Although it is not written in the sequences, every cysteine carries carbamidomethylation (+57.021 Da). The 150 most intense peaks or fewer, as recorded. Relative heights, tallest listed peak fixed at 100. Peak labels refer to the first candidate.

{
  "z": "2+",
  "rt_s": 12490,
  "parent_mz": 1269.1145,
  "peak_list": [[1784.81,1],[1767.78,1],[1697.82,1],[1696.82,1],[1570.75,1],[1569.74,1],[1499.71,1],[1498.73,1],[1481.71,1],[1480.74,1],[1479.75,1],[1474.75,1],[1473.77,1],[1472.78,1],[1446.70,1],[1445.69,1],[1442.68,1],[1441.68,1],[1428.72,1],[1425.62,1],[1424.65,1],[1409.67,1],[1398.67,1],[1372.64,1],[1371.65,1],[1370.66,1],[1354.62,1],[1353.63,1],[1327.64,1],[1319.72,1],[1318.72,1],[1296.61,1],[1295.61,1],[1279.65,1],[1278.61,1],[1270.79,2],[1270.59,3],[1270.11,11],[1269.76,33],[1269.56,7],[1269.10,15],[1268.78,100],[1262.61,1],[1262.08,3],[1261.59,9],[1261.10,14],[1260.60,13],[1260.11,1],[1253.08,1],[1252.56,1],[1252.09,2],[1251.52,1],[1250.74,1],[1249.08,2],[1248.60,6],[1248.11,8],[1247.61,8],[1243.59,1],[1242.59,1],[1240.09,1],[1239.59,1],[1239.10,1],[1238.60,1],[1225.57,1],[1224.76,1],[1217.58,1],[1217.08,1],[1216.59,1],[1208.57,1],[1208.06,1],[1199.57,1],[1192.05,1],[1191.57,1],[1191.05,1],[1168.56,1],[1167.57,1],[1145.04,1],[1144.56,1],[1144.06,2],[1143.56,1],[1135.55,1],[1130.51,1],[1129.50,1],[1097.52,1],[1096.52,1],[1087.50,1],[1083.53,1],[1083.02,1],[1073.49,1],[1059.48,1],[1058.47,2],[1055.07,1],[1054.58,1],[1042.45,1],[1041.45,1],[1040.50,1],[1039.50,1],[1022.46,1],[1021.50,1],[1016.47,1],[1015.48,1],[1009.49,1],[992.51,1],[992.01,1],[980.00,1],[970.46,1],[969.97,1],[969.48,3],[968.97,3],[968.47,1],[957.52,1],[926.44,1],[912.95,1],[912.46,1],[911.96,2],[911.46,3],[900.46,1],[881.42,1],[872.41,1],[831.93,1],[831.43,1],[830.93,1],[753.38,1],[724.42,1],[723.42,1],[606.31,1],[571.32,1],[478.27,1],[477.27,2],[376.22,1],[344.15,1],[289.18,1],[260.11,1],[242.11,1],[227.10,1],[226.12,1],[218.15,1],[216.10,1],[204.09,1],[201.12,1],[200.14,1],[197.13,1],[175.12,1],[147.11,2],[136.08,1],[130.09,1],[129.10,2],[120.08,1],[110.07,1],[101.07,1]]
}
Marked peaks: 147.11 (y1 +K) | 218.15 (y2 +A) | 289.18 (y3 +A) | 376.22 (y4 +S) | 477.27 (y5 +T) | 606.31 (y6 +E) | 753.38 (y7 +F) | 881.42 (y8 +Q) | 968.47 (y9 +S) | 1039.50 (y10 +A) | 1096.52 (y11 +G) | 1167.57 (y12 +A) | 1295.61 (y13 +Q) | 1479.75 (y15 +AL) | 911.46 (y18²⁺ +RAD) | 968.97 (y19²⁺ +D) | 1083.02 (y21²⁺ +LD) | 1191.05 (y23²⁺ +SE) | 872.41 (b7) | 1058.47 (b9 +AD) | 1129.50 (b10 +A) | 1242.59 (b11 +L) | 1370.66 (b12 +Q) | 1441.68 (b13 +A) | 1498.73 (b14 +G) | 1569.74 (b15 +A) | 1784.81 (b17 +SQ) | 130.09 (y1-NH3) | 200.14 (y2-H2O) | 201.12 (y2-NH3) | 1021.50 (y10-H2O) | 1022.46 (y10-NH3) | 1278.61 (y13-NH3) | 226.12 (b2-H2O) | 926.44 (b8-NH3) | 1041.45 (b9-NH3) | 1225.57 (b11-NH3) | 1353.63 (b12-NH3) | 1424.65 (b13-NH3) | 1481.71 (b14-NH3) | 1767.78 (b17-NH3) | 129.10 (a1) | 1260.11 (p-H2O²⁺) | 1260.60 (p-NH3²⁺) | 1269.10 (p²⁺) | 216.10 (SQ internal) | 344.15 (LDD internal) | 101.07 (immonium Q) | 120.08 (immonium F) | 478.27 (y5 isotope) | 911.96 (y18²⁺ isotope) | 912.46 (y18²⁺ 2nd isotope) | 969.48 (y19²⁺ isotope) | 969.97 (y19²⁺ 2nd isotope) | 1040.50 (y10 isotope) | 1042.45 (b9-NH3 isotope) | 1059.48 (b9 isotope) | 1168.56 (y12 isotope) | 1191.57 (y23²⁺ isotope) | 1243.59 (b11 isotope) | 1261.10 (p-NH3²⁺ isotope) | 1261.59 (p-NH3²⁺ 2nd isotope) | 1262.08 (p-NH3²⁺ 3rd isotope) | 1296.61 (y13 isotope) | 1442.68 (b13 isotope) | 1570.75 (b15 isotope)
ID: (carb)-LSELDDRADALQAGASQFETSAAK
Confidence: 0.99
Lower-ranked matches: none in contention
Chemical formula: C105H169N31O42; Theoretical neutral mass: 2536.2041 Da; Mass error: +4.1 ppm; Share of listed intensity explained: 32%; Precursor neutral mass: 2536.214 Da

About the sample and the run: This one is from Homo sapiens. Recorded for this sample: material: cell line; strain: KURAMOCHI. Protein cleavage by trypsin. Fragment ions were generated by HCD.